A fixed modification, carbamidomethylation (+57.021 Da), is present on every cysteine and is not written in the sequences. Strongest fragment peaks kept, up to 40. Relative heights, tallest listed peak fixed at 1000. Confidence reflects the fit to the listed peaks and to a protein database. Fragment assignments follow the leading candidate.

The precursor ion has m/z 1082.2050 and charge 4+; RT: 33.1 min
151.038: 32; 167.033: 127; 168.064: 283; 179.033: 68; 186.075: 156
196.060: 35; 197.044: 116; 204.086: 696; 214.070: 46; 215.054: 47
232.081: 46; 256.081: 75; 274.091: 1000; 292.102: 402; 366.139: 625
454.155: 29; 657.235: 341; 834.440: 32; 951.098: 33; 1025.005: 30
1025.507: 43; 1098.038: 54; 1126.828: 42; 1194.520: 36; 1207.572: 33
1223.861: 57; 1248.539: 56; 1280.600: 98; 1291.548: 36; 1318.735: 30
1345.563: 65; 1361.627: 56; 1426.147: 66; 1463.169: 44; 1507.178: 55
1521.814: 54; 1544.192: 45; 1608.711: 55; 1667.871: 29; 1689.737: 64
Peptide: not identified

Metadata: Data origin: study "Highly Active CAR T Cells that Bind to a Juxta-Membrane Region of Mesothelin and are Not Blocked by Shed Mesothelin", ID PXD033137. The sample was prepared from Homo sapiens. Sample conditions: material: ascites; extract: anti-MSLN affinity-purified shed MSLN, trypsin digest; fraction: fraction 2. Enzymatic digestion was performed using trypsin. Acquired on Orbitrap Fusion.